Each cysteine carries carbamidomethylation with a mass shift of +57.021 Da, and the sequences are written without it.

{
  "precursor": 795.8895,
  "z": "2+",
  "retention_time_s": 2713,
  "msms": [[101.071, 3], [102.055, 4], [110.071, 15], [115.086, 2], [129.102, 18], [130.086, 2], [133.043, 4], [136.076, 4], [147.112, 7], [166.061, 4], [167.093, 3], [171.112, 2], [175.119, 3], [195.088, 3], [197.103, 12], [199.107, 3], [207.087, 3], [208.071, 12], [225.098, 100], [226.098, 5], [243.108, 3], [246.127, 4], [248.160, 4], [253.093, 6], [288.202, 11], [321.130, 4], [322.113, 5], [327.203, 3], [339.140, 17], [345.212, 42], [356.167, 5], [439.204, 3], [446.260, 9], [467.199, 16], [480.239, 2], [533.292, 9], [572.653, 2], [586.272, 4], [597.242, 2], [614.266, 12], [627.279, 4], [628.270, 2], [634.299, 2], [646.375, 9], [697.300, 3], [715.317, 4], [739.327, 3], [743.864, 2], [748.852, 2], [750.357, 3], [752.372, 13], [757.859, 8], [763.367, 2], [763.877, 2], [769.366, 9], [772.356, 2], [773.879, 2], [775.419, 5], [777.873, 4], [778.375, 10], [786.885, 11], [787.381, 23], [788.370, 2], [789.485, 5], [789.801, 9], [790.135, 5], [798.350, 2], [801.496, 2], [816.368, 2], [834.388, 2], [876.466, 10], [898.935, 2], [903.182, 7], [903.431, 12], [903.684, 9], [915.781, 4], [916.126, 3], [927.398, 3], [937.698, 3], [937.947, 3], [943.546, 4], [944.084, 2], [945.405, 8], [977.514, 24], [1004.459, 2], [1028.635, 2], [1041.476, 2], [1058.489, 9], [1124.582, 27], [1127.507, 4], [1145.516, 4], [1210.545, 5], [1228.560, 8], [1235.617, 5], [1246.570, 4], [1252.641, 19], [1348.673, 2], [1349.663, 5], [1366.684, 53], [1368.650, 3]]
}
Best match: SHNQFTTELSTPTK
ID confidence: high, 99%
Precursor error: -2.6 ppm
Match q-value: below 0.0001
Precursor neutral mass: 1589.764 Da
Peak identities: 101.071 immonium Q | 102.055 immonium E | 110.071 immonium H | 129.102 y1-18 | 130.086 y1-17 | 147.112 y1 | 171.112 internal TP-28 | 197.103 a2 | 199.107 internal TP | 207.087 b2-18 | 225.098 b2 | 243.108 internal NQ | 248.160 y2 | 321.130 b3-18 | 322.113 b3-17 | 327.203 y3-18 | 339.140 b3 | 345.212 y3 | 439.204 a4 | 446.260 y4 | 467.199 b4 | 533.292 y5 | 586.272 a5 | 597.242 b5-17 | 614.266 b5 | 646.375 y6 | 697.300 b6-18 | 715.317 b6 | 743.864 y13-17^2+ | 752.372 y13^2+ | 775.419 y7 | 786.885 prec-18^2+ | 787.381 prec-17^2+ | 788.370 a7 | 798.350 b7-18 | 816.368 b7 | 876.466 y8 | 927.398 b8-18 | 945.405 b8 | 977.514 y9 | 1058.489 b9 | 1124.582 y10 | 1127.507 b10-18 | 1145.516 b10 | 1228.560 b11-18 | 1235.617 y11-17 | 1246.570 b11 | 1252.641 y11 | 1348.673 y12-18 | 1349.663 y12-17 | 1366.684 y12

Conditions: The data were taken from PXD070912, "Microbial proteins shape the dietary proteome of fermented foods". The sample: material: tempeh; extract: SDS lysate, S-Trap tryptic peptides. Digestion protease: trypsin. Fragmentation was carried out by HCD, with Orbitrap Exploris 480 as the instrument.